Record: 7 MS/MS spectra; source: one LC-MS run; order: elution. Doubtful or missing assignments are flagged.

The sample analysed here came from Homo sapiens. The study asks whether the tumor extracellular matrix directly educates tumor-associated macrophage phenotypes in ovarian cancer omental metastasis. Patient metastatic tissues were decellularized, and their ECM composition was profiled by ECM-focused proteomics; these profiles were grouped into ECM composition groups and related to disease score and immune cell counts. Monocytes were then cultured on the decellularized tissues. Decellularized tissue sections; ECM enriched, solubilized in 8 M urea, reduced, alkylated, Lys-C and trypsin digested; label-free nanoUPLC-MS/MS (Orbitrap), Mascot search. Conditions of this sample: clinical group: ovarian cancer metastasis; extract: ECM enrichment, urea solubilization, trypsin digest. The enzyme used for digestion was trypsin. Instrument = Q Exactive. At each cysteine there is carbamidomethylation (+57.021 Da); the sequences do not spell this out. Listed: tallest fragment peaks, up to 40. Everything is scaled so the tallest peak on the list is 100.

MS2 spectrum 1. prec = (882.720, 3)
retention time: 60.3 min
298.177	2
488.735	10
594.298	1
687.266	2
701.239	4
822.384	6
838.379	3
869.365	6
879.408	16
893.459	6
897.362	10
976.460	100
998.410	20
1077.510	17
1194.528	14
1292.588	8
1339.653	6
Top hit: PVTPPGECCPVCSQTPGGGNTNFGR, strong, 90%
Elemental formula: C108H168N34O38S3
Theoretical neutral mass: 2645.1421 Da
Observed mass: 2645.138 Da
Cleavage: one end was not made by the enzyme
Order taken from the database: P1-T3, P4-C8, P10-V11, S13-Q14, G18-N20, T21-R25
Peak identities:
298.177	2 "b3"
488.735	10 "y10++"
594.298	1 "y5"
687.266	2 "unknown"
701.239	4 "int PPGECC"
822.384	6 "y8"
838.379	3 "b8"
869.365	6 "unknown"
879.408	16 "y9"
893.459	6 "unknown"
897.362	10 "unknown"
976.460	100 "y10"
998.410	20 "b9"
1077.510	17 "y11"
1194.528	14 "b11"
1292.588	8 "y13"
1339.653	6 "unknown"

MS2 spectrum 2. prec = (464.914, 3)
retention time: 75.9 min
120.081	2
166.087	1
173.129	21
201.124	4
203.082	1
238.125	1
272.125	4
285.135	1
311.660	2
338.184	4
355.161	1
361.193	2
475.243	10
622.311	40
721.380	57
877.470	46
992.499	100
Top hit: SLTVDGVVFHYR, very strong, 99%
Elemental formula: C64H97N17O18
Theoretical neutral mass: 1391.7197 Da
Observed mass: 1391.720 Da
Cleavage: one end was not made by the enzyme
Order taken from the database: S1-L2, T3-V4, G6-V7, Y11-R12
Peak identities:
120.081	2 "Imm-F"
166.087	1 "unknown"
173.129	21 "a2"
201.124	4 "b2"
203.082	1 "unknown"
238.125	1 "y3++"
272.125	4 "int VDG"
285.135	1 "int FH"
311.660	2 "y4++"
338.184	4 "y2"
355.161	1 "unknown"
361.193	2 "y5++"
475.243	10 "y3"
622.311	40 "y4"
721.380	57 "y5"
877.470	46 "y7"
992.499	100 "y8"

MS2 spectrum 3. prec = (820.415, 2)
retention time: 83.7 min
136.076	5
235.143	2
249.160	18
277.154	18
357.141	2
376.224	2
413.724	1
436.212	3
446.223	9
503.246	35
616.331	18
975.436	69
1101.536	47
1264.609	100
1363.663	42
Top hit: YLVYDQELLGPSDK, strong, 90%
Elemental formula: C75H114N16O25
Theoretical neutral mass: 1638.8141 Da
Observed mass: 1638.815 Da
Cleavage: one end was not made by the enzyme
Order taken from the database: Y1-L2, D5-L8, P11-K14
Peak identities:
136.076	5 "Imm-Y"
235.143	2 "unknown"
249.160	18 "a2"
277.154	18 "b2"
357.141	2 "int GPSD"
376.224	2 "b3"
413.724	1 "unknown"
436.212	3 "unknown"
446.223	9 "y4"
503.246	35 "y5"
616.331	18 "y6"
975.436	69 "unknown"
1101.536	47 "y10"
1264.609	100 "y11"
1363.663	42 "y12"

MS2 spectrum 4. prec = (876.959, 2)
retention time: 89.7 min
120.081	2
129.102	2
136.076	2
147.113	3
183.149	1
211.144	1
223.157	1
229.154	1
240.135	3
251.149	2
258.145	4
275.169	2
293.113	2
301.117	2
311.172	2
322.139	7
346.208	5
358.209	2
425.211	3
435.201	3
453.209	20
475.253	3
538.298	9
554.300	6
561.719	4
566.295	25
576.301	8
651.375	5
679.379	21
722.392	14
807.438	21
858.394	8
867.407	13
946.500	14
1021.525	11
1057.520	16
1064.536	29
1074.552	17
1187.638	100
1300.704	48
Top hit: N[Deamidated]VTHLLQQELTEAQK, very strong, 98%
Elemental formula: C75H125N21O27
Theoretical neutral mass: 1751.9054 Da
Observed mass: 1751.903 Da
Order taken from the database: N1-H4, Q8-E9
Peak identities:
120.081	2 "unknown"
129.102	2 "y1-H2O"
136.076	2 "unknown"
147.113	3 "y1"
183.149	1 "unknown"
211.144	1 "unknown"
223.157	1 "int HL-CO"
229.154	1 "unknown"
240.135	3 "unknown"
251.149	2 "int HL"
258.145	4 "y2-NH3"
275.169	2 "y2"
293.113	2 "unknown"
301.117	2 "unknown"
311.172	2 "unknown"
322.139	7 "unknown"
346.208	5 "y3"
358.209	2 "unknown"
425.211	3 "unknown"
435.201	3 "b4-H2O"
453.209	20 "b4"
475.253	3 "y4"
538.298	9 "a5"
554.300	6 "unknown"
561.719	4 "unknown"
566.295	25 "b5"
576.301	8 "y5"
651.375	5 "unknown"
679.379	21 "b6"
722.392	14 "unknown"
807.438	21 "b7"
858.394	8 "unknown"
867.407	13 "unknown"
946.500	14 "y8"
1021.525	11 "unknown"
1057.520	16 "y9-NH3"
1064.536	29 "b9"
1074.552	17 "y9"
1187.638	100 "y10"
1300.704	48 "y11"

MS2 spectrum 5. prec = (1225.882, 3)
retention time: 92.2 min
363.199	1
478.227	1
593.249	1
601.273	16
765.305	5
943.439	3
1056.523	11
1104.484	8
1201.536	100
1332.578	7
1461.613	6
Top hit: KLGLGIDEDDPTADDTSAAVTEEMPPLEGDDDTSR, strong, 90%
Elemental formula: C150H239N39O66S
Theoretical neutral mass: 3674.6265 Da
Observed mass: 3674.624 Da
Cleavage: one end was not made by the enzyme
Order taken from the database: K1-D10, P11-A19, V20-E22, P26-E28, G29-D30, T33-R35
Peak identities:
363.199	1 "y3"
478.227	1 "y4"
593.249	1 "y5"
601.273	16 "y11++"
765.305	5 "y7"
943.439	3 "b19++"
1056.523	11 "b10"
1104.484	8 "y10"
1201.536	100 "y11"
1332.578	7 "y12"
1461.613	6 "y13"

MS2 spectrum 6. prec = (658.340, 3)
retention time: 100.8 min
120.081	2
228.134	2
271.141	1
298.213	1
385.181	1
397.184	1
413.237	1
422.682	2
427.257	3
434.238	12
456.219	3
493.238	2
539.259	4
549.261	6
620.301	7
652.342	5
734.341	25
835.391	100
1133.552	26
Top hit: [Carbamyl]-VQNATLAVANITNADSATR, moderate, 80%
Observed mass: 1971.998 Da
Peak identities:
120.081	2 "unknown"
228.134	2 "int NI"
271.141	1 "b2"
298.213	1 "unknown"
385.181	1 "b3"
397.184	1 "unknown"
413.237	1 "unknown"
422.682	2 "unknown"
427.257	3 "unknown"
434.238	12 "y4"
456.219	3 "b4"
493.238	2 "unknown"
539.259	4 "b5-H2O"
549.261	6 "y5"
620.301	7 "y6"
652.342	5 "y13++"
734.341	25 "y7"
835.391	100 "y8"
1133.552	26 "y11"

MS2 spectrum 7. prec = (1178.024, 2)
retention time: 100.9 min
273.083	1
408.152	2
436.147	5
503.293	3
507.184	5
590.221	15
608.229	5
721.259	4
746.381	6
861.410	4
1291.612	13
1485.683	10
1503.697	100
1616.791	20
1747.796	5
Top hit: [Carbamyl]-NDYATMLPDSTEIDQDTINR, strong, 90%
Elemental formula: C96H151N27O40S
Theoretical neutral mass: 2354.0332 Da
Observed mass: 2354.033 Da
Order taken from the database: N1-D2, P8-D9, S10-I13, Q15-D16, T17-R20
Peak identities:
273.083	1 "b2"
408.152	2 "a3"
436.147	5 "b3"
503.293	3 "y4"
507.184	5 "b4"
590.221	15 "b5-H2O"
608.229	5 "b5"
721.259	4 "b6-H2O"
746.381	6 "y6"
861.410	4 "y7"
1291.612	13 "y11"
1485.683	10 "y13-H2O"
1503.697	100 "y13"
1616.791	20 "y14"
1747.796	5 "unknown"